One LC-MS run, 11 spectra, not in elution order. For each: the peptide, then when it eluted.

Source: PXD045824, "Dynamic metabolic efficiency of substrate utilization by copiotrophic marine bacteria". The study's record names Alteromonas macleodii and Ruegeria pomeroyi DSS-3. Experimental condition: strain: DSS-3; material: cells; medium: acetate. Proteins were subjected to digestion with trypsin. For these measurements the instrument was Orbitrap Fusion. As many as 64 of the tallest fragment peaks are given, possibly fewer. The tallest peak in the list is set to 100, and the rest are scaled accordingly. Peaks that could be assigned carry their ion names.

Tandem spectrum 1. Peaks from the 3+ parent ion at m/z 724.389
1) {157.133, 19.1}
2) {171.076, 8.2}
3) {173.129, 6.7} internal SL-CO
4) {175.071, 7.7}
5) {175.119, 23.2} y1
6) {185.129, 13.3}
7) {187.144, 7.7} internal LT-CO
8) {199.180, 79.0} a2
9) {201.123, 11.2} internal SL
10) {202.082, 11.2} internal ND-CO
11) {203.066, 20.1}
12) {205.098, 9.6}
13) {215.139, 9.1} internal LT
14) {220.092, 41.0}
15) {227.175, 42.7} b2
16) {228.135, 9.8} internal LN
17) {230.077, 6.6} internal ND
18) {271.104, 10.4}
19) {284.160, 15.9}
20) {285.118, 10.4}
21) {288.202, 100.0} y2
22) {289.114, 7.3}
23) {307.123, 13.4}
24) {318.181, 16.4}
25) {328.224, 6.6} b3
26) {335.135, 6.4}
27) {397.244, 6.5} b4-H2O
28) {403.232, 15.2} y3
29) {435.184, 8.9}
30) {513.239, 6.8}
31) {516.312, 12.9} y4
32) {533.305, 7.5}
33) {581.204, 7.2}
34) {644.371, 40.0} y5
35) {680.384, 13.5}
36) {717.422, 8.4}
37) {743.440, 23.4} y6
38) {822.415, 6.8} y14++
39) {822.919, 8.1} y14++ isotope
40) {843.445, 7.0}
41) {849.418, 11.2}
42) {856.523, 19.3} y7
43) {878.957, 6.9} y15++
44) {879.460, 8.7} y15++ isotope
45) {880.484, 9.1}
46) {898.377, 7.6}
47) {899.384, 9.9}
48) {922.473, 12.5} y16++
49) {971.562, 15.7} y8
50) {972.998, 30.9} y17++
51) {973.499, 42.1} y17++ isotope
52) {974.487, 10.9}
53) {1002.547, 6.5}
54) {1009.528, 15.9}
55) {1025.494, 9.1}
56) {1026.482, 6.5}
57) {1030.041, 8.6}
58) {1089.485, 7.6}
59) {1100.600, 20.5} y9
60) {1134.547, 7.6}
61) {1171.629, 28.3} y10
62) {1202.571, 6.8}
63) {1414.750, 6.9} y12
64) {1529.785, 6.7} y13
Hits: {"ILTSLNDDKAEDLVQIDLR": "almost certain"}
Eluted at 105.8 min

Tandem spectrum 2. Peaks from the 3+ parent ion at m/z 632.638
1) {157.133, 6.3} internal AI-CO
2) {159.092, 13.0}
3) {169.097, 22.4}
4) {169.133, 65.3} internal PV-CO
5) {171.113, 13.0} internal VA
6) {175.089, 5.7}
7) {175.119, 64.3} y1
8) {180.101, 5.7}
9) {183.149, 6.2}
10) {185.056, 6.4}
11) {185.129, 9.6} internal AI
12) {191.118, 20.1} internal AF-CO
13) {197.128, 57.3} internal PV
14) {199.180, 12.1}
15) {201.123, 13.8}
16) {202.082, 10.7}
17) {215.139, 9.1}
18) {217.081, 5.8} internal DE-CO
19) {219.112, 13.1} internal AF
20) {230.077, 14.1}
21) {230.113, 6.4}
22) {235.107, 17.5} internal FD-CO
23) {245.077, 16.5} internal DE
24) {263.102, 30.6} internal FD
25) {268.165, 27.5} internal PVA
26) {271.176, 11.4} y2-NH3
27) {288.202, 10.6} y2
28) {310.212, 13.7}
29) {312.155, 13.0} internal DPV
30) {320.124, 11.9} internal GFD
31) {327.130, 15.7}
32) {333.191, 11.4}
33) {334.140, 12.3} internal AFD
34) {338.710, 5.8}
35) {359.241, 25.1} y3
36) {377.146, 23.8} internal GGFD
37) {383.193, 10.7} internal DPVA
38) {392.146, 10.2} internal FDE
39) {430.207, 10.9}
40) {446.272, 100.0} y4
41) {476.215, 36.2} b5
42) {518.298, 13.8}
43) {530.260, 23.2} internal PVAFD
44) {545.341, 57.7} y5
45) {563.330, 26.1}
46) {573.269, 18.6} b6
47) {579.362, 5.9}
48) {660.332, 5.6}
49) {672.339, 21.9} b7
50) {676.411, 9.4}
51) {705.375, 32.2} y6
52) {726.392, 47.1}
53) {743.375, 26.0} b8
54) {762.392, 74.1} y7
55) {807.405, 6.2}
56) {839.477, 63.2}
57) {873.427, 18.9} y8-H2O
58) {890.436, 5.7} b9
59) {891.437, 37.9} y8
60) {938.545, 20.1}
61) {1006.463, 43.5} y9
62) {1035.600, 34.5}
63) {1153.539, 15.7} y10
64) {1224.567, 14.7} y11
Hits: {"VGGFDPVAFDEGC[Carbamidomethyl]VSAIR": "almost certain"}
Eluted at 108.9 min

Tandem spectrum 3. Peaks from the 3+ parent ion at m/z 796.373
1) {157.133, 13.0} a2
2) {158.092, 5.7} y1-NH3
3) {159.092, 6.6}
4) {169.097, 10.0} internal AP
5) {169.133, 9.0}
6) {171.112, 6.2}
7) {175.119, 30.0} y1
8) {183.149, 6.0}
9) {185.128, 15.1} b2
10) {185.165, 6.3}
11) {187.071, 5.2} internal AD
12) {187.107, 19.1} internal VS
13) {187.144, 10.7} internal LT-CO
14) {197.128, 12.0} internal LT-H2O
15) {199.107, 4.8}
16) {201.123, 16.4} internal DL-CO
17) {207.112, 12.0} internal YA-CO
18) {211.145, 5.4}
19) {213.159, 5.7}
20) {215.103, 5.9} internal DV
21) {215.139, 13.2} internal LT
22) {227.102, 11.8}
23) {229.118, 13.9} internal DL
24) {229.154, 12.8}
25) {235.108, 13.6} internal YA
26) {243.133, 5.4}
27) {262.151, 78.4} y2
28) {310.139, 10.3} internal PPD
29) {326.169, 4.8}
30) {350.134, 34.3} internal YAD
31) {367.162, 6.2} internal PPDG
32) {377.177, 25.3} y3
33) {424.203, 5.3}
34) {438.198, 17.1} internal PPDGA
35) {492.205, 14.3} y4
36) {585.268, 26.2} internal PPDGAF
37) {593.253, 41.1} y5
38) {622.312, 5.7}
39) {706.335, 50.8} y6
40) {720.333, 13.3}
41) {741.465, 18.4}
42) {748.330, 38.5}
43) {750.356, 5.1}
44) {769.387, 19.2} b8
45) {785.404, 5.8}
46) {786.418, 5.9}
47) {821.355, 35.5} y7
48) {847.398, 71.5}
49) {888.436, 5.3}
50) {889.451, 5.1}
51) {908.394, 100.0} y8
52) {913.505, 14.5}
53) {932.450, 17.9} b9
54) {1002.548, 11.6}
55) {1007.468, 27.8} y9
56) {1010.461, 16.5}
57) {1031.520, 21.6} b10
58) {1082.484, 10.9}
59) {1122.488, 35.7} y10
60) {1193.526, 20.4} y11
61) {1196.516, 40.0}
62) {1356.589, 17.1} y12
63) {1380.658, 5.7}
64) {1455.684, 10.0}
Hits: {"IAPPDGAFYVYADVSDLTDDSR": "almost certain"}
Eluted at 125.6 min

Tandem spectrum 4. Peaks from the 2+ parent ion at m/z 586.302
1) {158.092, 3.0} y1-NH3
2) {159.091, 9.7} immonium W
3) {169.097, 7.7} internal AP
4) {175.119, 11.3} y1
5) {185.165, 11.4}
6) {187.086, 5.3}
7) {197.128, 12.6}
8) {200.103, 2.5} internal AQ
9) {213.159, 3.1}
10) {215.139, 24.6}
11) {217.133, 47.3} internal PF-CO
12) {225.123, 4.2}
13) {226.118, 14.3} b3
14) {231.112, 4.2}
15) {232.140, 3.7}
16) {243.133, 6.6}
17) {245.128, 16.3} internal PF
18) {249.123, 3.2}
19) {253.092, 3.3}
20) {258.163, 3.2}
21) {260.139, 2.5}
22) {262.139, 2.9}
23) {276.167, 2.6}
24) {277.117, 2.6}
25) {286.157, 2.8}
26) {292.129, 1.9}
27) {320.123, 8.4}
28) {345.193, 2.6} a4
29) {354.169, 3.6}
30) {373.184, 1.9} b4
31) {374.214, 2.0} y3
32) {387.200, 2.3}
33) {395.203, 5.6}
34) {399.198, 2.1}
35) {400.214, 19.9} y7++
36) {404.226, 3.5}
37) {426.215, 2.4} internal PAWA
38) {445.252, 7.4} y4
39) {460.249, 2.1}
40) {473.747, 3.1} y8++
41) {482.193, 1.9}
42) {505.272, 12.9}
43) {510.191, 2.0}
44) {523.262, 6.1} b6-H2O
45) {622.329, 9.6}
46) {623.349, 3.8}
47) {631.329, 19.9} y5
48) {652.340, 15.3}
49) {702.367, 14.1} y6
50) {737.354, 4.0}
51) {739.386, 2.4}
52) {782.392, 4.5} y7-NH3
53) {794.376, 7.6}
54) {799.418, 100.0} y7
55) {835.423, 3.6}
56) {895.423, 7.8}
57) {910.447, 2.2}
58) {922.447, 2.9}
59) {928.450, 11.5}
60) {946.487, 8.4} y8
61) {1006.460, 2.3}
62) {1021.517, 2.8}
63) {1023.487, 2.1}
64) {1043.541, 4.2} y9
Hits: {"GAPFPAWAQAR": "almost certain"}
Eluted at 89.2 min

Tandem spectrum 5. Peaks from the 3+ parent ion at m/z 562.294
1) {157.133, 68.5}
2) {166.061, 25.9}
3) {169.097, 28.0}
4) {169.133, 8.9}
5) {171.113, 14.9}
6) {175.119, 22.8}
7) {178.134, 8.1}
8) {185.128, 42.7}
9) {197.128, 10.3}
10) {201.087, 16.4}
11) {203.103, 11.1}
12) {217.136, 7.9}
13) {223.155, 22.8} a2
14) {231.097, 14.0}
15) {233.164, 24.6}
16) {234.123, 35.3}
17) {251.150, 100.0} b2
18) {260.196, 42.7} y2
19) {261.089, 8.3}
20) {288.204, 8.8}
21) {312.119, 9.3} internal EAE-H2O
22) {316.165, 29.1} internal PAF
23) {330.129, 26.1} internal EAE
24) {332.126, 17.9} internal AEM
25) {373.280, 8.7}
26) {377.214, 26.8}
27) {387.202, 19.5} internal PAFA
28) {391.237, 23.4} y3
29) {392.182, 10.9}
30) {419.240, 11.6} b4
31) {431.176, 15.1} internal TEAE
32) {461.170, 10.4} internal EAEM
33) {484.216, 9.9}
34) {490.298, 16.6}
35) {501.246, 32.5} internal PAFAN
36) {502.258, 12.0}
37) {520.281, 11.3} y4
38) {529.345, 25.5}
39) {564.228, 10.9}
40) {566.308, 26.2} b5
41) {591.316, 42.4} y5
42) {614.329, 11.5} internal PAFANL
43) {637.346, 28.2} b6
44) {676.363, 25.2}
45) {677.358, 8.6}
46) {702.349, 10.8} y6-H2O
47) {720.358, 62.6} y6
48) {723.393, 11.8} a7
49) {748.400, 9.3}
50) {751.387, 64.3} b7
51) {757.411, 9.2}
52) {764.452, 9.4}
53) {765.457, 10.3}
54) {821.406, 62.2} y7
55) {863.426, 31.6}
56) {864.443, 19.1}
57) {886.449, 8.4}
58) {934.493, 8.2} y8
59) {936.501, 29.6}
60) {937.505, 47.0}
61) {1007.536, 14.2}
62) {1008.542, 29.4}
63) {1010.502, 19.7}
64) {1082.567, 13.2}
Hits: {"LHPAFANLTEAEMIK": "almost certain"}
Probable co-eluting peptide: LAGDIDYILK (2+), giving b2 185.128, y3 373.280, y6 764.452, y8 936.501, y9 1007.536
Eluted at 95.8 min

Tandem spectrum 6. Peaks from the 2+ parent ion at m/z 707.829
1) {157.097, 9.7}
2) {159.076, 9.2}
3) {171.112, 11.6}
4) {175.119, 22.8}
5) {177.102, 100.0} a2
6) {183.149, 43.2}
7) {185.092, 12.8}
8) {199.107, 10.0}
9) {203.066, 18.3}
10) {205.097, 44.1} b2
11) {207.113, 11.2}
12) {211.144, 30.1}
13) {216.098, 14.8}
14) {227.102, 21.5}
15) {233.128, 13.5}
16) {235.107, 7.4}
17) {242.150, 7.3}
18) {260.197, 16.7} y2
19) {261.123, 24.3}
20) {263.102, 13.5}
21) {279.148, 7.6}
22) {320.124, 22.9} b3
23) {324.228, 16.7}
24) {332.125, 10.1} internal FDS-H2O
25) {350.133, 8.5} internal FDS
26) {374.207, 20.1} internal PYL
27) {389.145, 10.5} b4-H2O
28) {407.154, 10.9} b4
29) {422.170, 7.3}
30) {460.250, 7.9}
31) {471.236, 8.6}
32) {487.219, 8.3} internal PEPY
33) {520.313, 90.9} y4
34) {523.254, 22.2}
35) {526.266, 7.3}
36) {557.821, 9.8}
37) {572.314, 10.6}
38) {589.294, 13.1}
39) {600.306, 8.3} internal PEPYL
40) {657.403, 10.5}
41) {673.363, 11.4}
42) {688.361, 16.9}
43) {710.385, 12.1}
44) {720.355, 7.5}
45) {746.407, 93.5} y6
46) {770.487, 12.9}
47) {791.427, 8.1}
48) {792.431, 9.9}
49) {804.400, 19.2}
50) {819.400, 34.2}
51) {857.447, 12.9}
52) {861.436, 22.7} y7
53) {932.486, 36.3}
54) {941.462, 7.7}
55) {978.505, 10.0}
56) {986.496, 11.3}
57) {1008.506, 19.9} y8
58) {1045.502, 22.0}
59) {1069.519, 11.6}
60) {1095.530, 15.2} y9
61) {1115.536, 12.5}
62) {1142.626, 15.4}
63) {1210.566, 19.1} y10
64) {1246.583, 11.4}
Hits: {"GFDSFDPEPYLK": "almost certain"}
Probable co-eluting peptide: DDLFGHAAEVGAHMQEQLR (3+), giving y1 175.119, y5 673.363, y6 804.400, y7 941.462, y9 1069.519
Eluted at 103.7 min

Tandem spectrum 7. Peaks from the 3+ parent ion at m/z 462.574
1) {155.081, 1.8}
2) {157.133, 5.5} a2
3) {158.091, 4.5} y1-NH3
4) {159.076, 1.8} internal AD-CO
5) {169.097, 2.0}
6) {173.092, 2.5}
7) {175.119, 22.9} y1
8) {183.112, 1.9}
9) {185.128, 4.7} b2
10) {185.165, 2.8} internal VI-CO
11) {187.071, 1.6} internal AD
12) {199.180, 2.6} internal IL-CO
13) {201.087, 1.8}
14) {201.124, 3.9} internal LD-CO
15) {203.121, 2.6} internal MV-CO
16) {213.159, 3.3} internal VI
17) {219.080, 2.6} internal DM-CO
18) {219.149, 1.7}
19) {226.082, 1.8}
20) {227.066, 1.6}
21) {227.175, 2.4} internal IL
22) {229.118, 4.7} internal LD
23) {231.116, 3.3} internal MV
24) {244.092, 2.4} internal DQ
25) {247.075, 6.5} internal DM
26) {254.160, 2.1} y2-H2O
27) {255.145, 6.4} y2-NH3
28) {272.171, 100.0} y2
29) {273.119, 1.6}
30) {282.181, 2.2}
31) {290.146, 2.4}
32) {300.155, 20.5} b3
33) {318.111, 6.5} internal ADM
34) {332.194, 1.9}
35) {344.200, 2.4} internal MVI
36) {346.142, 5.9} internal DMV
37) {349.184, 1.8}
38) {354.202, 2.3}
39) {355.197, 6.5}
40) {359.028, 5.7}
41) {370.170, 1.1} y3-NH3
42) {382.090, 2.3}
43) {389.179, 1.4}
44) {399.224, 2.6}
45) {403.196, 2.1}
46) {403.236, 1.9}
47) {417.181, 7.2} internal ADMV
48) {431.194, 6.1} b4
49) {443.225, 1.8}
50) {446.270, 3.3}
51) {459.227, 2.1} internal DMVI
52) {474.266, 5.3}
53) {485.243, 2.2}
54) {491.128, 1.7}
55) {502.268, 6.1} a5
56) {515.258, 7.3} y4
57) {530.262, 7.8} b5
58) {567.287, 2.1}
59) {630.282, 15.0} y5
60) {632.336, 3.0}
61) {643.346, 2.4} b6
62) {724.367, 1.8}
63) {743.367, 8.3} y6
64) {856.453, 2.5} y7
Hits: {"LADMVILDQDPR": "almost certain"}
Eluted at 91.9 min

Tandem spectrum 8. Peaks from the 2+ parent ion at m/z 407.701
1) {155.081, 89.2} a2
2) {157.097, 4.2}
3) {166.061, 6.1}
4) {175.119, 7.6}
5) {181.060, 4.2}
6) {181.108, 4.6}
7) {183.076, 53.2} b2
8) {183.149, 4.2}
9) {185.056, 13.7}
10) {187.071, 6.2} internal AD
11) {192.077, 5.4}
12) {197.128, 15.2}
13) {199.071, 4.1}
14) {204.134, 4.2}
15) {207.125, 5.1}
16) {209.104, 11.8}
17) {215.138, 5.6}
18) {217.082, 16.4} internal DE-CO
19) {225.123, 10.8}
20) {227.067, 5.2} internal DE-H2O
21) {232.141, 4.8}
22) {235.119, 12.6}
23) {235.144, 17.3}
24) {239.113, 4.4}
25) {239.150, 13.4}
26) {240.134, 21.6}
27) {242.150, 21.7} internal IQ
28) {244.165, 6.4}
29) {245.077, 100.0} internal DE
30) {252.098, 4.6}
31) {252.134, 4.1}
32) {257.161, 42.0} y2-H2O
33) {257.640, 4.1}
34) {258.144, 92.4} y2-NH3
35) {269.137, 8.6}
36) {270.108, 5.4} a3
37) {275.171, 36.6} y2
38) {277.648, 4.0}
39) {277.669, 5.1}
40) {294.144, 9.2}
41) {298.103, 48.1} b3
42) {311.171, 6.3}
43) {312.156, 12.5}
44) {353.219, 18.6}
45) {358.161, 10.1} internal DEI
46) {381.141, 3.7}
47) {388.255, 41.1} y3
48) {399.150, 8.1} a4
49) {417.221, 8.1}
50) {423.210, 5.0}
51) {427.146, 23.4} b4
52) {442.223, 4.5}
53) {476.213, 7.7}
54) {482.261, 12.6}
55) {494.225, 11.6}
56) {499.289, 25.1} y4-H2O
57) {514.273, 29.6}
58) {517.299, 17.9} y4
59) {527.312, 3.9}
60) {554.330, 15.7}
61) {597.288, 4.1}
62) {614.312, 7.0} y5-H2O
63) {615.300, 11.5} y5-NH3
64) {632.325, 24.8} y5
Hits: {"[Gln->pyro-Glu]-QADEIQK": "almost certain"}
Eluted at 40.7 min

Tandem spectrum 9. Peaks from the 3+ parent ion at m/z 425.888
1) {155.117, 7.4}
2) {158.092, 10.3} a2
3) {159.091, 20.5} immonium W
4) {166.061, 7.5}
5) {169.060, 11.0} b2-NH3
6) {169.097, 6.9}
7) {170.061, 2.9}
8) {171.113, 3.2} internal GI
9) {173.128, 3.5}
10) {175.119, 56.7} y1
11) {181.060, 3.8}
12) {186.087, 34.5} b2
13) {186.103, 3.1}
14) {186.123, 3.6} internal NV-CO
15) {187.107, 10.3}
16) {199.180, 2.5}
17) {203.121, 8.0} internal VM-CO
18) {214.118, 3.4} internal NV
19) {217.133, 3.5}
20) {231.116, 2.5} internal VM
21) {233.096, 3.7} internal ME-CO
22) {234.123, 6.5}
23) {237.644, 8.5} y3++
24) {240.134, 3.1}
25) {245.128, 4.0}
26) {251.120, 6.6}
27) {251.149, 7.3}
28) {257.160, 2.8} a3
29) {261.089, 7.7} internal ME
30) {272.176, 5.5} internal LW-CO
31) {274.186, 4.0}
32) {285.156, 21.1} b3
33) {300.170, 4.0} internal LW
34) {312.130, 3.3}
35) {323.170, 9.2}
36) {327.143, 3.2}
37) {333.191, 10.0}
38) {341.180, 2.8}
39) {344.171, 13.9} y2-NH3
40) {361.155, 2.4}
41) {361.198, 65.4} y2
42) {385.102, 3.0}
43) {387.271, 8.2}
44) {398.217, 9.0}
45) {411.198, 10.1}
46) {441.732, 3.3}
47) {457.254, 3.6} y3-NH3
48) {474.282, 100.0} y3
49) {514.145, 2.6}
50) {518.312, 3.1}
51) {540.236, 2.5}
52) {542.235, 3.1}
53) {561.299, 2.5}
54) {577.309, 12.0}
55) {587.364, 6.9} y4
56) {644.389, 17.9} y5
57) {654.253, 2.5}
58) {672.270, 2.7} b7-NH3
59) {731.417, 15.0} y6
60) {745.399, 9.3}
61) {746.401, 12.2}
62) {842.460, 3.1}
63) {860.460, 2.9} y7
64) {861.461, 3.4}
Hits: {"ANVMESGILWR": "almost certain"}
Eluted at 101.6 min

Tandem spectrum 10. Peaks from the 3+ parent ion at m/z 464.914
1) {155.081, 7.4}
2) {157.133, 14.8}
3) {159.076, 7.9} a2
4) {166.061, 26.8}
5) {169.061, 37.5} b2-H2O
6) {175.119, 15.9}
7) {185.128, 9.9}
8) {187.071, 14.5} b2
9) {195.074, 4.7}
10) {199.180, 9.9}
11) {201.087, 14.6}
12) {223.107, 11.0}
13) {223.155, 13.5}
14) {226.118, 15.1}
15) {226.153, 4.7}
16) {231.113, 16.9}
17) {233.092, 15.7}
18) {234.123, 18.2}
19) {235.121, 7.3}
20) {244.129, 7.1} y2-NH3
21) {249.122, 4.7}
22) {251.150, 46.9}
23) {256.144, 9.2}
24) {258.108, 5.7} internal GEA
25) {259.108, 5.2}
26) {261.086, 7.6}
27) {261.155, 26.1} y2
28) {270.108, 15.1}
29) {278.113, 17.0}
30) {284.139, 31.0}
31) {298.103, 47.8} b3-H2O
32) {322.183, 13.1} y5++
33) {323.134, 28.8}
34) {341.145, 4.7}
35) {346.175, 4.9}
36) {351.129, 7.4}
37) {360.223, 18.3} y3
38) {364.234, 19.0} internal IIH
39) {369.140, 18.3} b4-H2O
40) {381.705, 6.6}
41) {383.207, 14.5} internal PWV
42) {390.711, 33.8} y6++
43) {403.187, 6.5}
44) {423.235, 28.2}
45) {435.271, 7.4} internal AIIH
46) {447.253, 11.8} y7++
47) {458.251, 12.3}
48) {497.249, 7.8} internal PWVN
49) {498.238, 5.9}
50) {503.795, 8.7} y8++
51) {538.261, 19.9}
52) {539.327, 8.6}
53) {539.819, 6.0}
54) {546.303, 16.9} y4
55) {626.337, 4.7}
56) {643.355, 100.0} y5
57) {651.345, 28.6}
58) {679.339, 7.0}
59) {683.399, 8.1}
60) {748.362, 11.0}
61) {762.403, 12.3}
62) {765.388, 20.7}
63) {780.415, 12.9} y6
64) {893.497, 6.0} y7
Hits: {"EGEAIIHPWVNK": "almost certain"}
Eluted at 76.8 min

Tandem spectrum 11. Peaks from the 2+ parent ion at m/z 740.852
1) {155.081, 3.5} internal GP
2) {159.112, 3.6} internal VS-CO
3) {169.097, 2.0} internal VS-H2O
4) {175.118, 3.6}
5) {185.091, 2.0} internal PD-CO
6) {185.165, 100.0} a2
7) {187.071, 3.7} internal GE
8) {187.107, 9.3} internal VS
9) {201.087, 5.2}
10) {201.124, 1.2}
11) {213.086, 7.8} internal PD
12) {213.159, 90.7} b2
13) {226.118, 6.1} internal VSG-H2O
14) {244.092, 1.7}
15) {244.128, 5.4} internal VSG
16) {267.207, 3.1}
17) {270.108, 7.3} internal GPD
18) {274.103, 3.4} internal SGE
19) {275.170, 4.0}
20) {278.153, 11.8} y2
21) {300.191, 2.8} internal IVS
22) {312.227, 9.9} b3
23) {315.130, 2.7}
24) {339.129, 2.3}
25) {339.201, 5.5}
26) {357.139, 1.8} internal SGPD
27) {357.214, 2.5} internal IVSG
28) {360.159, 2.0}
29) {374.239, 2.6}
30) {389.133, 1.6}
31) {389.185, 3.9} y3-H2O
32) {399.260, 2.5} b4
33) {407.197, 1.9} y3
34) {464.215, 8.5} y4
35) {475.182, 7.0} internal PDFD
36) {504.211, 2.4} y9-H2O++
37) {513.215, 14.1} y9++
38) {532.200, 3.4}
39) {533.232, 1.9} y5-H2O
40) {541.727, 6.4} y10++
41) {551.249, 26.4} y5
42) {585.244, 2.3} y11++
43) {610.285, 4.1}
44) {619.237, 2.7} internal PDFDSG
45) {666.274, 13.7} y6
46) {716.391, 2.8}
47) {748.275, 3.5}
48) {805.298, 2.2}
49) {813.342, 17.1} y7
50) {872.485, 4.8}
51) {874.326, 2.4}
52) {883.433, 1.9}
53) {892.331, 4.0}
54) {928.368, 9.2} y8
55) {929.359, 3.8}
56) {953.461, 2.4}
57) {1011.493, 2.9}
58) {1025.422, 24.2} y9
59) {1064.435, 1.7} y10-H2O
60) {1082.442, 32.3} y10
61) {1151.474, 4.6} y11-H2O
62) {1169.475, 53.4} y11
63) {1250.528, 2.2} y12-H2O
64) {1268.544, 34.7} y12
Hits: {"VIVSGPDFDSGEMK": "almost certain"}
Eluted at 80.6 min